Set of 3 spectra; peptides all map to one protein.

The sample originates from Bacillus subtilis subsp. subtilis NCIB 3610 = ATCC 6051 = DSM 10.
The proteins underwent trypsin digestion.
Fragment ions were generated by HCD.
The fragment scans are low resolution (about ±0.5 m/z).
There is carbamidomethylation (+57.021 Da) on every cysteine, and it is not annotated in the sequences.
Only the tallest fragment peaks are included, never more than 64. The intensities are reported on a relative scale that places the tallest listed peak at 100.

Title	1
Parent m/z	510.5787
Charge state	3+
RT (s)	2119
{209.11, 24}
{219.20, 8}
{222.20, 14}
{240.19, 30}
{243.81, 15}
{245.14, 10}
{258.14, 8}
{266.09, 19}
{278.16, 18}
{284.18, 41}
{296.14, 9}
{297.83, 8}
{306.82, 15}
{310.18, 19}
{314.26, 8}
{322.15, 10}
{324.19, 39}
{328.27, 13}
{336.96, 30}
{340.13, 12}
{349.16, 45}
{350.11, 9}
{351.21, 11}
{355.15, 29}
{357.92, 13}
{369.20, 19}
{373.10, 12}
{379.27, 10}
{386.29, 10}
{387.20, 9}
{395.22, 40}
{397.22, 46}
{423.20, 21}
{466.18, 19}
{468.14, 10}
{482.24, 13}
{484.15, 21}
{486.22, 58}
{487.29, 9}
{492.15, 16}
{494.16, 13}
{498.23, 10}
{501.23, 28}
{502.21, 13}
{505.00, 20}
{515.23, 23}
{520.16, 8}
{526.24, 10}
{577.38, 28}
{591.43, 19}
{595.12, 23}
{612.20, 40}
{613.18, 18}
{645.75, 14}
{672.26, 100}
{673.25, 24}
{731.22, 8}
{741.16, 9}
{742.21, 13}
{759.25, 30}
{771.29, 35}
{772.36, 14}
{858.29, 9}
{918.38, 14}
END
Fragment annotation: 278.16 [y2+ +MK]; 349.16 [y3+ +A]; 486.22 [y4+ +H]; 672.26 [y5+ +W]; 771.29 [y6+ +V]; 386.29 [y6++]; 258.14 [y6+++]; 918.38 [y7+ +F]; 645.75 [y10++ +DEQ]; 240.19 [b2+ +[Gln->pyro-Glu]-QK]; 355.15 [b3+ +D]; 484.15 [b4+ +E]; 612.20 [b5+ +Q]; 759.25 [b6+ +F]; 858.29 [b7+ +V]; 591.43 [b9++ +WH]; 466.18 [b4-H2O+]; 306.82 [b5++ or y7+++]; 350.11 [y3+ isotope]; 487.29 [y4+ isotope]; 613.18 [b5+ isotope]; 673.25 [y5+ isotope]; 772.36 [y6+ isotope]
Best match: [Gln->pyro-Glu]-QKDEQFVWHAMK
Match confidence: very high
Alternative assignments: n/a

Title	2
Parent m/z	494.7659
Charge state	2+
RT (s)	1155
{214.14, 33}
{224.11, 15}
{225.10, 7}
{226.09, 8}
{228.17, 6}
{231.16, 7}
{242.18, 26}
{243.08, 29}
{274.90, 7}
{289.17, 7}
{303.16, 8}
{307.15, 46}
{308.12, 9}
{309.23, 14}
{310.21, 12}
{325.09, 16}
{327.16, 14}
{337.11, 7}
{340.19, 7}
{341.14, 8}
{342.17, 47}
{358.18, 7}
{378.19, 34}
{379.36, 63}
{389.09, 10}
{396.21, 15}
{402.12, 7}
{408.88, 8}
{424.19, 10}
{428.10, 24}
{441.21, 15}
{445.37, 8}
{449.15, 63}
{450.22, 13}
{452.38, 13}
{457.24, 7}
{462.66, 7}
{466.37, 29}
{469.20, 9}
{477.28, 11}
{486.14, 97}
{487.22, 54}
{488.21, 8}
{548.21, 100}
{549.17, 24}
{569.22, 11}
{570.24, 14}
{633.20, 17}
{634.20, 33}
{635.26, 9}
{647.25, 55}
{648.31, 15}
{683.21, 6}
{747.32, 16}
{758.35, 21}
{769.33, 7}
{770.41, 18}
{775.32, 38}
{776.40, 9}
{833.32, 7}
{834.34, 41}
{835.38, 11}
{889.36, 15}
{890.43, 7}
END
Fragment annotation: 307.15 [y2+ +CK]; 378.19 [y3+ +A]; 449.15 [y4+ +A]; 548.21 [y5+ +V]; 647.25 [y6+ +V]; 775.32 [y7+ +Q]; 889.36 [y8+ +N]; 445.37 [y8++]; 214.14 [b2+ +VN]; 342.17 [b3+ +Q]; 441.21 [b4+ +V]; 289.17 [y2-H2O+]; 758.35 [y7-NH3+]; 325.09 [b3-NH3+]; 424.19 [b4-NH3+]; 486.14 [precursor-H2O++]; 450.22 [y4+ isotope]; 549.17 [y5+ isotope]; 648.31 [y6+ isotope]; 776.40 [y7+ isotope]; 890.43 [y8+ isotope]
Best match: VNQVVAACK
Match confidence: very high
Alternative assignments: n/a

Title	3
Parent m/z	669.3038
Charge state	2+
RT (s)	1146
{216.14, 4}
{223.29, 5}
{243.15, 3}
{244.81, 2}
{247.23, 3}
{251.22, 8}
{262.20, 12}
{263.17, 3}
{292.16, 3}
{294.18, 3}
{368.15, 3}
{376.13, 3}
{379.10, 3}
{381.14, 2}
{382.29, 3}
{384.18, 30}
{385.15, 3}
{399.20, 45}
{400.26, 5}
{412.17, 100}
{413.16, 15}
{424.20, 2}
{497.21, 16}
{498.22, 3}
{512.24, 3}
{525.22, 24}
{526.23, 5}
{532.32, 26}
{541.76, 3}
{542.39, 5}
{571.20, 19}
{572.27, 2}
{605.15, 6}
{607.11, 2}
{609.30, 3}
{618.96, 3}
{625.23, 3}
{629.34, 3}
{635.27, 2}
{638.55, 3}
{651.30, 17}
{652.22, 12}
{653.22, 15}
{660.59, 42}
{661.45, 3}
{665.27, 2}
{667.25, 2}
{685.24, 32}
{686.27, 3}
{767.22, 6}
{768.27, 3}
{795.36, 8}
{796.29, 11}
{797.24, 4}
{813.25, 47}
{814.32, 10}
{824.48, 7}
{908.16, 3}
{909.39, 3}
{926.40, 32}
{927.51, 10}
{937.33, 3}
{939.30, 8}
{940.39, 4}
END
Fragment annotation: 262.20 [y2+ +SR]; 399.20 [y3+ +H]; 571.20 [y5+ +GD]; 685.24 [y6+ +N]; 813.25 [y7+ +Q]; 926.40 [y8+ +L]; 532.32 [y9++ +H]; 412.17 [b3+ +[Gln->pyro-Glu]-QYH]; 525.22 [b4+ +L]; 653.22 [b5+ +Q]; 767.22 [b6+ +N]; 939.30 [b8+ +GD]; 381.14 [y3-H2O+]; 667.25 [y6-H2O+]; 795.36 [y7-H2O+]; 909.39 [y8-NH3+]; 635.27 [b5-H2O+]; 625.23 [a5+]; 384.18 [a3+ or b6++]; 497.21 [a4+ or y4-NH3+]; 796.29 [y7-NH3+ or a7+]; 660.59 [precursor-H2O++]; 400.26 [y3+ isotope]; 413.16 [b3+ isotope]; 526.23 [b4+ isotope]; 572.27 [y5+ isotope]; 686.27 [y6+ isotope]; 768.27 [b6+ isotope]; 814.32 [y7+ isotope]; 927.51 [y8+ isotope]; 940.39 [b8+ isotope]
Best match: [Gln->pyro-Glu]-QYHLQNGDHSR
Match confidence: very high
Alternative assignments: n/a

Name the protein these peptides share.
Uncharacterized aminotransferase YhxA (yhxA, P33189).

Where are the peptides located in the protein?
QKDEQFVWHAMK (17-28), QYHLQNGDHSR (132-142), VNQVVAACK (395-403).

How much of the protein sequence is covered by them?
Coverage by residue: 32 of 450 (7%).